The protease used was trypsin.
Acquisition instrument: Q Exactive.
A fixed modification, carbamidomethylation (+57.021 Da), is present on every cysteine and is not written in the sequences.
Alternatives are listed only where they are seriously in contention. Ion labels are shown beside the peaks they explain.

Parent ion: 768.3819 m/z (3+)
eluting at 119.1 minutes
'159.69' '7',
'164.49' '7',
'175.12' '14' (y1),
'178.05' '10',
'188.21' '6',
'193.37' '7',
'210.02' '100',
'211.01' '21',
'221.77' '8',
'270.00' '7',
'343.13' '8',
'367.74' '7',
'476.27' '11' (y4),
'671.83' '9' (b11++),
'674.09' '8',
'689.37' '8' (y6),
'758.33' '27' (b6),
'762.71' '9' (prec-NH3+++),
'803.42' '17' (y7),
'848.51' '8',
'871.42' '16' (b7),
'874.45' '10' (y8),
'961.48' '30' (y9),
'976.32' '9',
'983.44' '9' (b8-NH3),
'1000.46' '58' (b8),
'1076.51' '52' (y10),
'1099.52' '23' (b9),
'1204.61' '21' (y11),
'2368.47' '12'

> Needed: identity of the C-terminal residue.
R, arginine.

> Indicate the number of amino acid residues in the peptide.
Its length is 20 residues.

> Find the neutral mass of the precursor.
2302.124 Da, found by subtracting 1.00728 from the m/z and multiplying the difference by 3.

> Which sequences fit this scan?
ERDDLELEVKDSANNVMGLR
Probability correct: 0.99

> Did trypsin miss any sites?
Count: 2. Location: after R2 and K10.

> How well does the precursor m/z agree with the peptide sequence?
Calculated m/z: 768.3814; error: +0.7 ppm.